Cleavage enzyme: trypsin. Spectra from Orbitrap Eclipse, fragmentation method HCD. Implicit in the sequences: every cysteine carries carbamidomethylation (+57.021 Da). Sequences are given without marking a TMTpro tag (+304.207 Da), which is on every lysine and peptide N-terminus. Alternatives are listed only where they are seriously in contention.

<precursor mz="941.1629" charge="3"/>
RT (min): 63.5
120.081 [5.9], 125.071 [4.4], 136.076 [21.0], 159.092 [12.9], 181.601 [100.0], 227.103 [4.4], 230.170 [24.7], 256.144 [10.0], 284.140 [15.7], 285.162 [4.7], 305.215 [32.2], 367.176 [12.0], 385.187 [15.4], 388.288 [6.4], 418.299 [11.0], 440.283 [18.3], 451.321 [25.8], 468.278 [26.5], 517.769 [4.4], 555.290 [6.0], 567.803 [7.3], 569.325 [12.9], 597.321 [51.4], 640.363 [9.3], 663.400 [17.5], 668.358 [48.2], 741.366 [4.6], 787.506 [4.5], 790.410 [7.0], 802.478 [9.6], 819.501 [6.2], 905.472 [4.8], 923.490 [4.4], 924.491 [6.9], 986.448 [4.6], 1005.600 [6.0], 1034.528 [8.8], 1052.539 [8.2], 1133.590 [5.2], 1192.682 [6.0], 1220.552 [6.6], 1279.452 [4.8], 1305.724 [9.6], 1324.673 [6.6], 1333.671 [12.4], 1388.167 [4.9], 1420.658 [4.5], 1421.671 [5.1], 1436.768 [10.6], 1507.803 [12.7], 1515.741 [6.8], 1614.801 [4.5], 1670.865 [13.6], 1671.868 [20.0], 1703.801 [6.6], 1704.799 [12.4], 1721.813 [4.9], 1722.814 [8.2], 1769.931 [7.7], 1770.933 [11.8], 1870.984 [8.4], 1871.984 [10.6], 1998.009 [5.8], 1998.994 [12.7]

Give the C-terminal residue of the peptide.
Lysine, symbol K.

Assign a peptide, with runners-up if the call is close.
* YEAPWTVYAMNWSVRPDK [confident, 99%]

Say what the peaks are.
Y immonium at 136.08; W immonium at 159.09; int(PW-CO) at 256.14; int(PW) at 284.14; cleaved tag at 305.22; int(PWT-H2O) at 367.18; int(PWT) at 385.19; a(1) at 440.28; y(1) at 451.32; b(1) at 468.28; a(2) at 569.33; b(2) at 597.32; a(3) at 640.36; y(3) at 663.40; b(3) at 668.36; y(4)-NH3 at 802.48; y(4) at 819.50; y(6) at 1005.60; b(6)-H2O at 1034.53; b(6) at 1052.54; b(7)-H2O at 1133.59; y(8) at 1305.72; y(9) at 1436.77; y(10) at 1507.80; y(11) at 1670.87; y(11) isotope at 1671.87; y(12) at 1769.93; y(12) isotope at 1770.93; y(13) at 1870.98; y(13) isotope at 1871.98

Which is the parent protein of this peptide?
DDB1- and CUL4-associated factor 7 (Dcaf7, P61963), residues 13 to 30.

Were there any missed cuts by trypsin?
No missed cleavages.

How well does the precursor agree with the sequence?
The computed m/z is 941.1591; the error is therefore +4.0 ppm.